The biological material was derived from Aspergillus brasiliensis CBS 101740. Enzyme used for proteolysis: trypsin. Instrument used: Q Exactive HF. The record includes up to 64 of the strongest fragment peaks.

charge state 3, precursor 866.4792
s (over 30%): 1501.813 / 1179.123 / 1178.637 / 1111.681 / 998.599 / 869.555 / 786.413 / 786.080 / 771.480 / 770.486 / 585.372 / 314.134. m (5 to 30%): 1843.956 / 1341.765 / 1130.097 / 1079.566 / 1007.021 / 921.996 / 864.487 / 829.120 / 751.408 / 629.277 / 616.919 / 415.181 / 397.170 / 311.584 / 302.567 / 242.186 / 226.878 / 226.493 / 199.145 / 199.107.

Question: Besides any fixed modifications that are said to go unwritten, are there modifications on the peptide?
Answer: Yes, modified as follows: carbamidomethylation on C11.

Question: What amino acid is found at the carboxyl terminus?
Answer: Arginine (R)

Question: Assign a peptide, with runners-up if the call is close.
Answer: IKPTDTVDLLC[Carbamidomethyl]TELEVGKPVTLR
Confidence: high

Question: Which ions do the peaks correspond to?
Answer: 585.372 is y5 | 770.486 is y7 | 869.555 is y8 | 998.599 is y9 | 1111.681 is y10 | 1341.765 is y12 | 1501.813 is y13 | 751.408 is y13^2+ | 864.487 is y15^2+ | 921.996 is y16^2+ | 1079.566 is y19^2+ | 1130.097 is y20^2+ | 1178.637 is y21^2+ | 786.080 is y21^3+ | 242.186 is b2 | 1007.021 is b18^2+ | 199.107 is PT internal | 314.134 is PTD internal | 415.181 is PTDT internal | 629.277 is PTDTVD internal | 786.413 is y21^3+ 13C